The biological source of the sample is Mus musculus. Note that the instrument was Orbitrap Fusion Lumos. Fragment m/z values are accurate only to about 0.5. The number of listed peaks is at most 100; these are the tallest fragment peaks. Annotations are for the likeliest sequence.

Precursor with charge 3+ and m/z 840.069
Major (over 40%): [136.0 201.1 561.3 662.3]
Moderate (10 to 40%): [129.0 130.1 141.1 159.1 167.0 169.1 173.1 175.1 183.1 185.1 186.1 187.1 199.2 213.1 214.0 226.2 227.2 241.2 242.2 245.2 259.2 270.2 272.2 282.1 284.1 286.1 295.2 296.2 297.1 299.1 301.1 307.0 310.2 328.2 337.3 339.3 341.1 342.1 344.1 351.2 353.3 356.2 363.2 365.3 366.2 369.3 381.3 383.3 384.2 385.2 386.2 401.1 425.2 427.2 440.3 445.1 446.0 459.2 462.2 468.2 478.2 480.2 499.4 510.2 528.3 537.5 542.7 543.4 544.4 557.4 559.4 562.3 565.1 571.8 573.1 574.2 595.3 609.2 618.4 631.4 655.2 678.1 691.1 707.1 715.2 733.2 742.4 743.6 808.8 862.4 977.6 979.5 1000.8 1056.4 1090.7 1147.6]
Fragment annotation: 175.1: y1, 363.2: y3, 561.3: y5, 662.3: y6, 862.4: y8, 574.2: y11++, 201.1: b2, 183.1: b2-H2O, 383.3: b4-H2O, 173.1: a2, 286.1: a3, 136.0: Y immonium, 562.3: y5 iso1
Best hit: LSISLPS(ph)YESLTGLDEATPTSTR, 0.40 / LSISLPSYES(ph)LTGLDEATPTSTR, 0.35 / LSISLPSYESLT(ph)GLDEATPTSTR, 0.10 / LSIS(ph)LPSYESLTGLDEATPTSTR, 0.05
From protein: Transmembrane protein 51 (Tmem51, Q99LG1)
Taxon: Mus musculus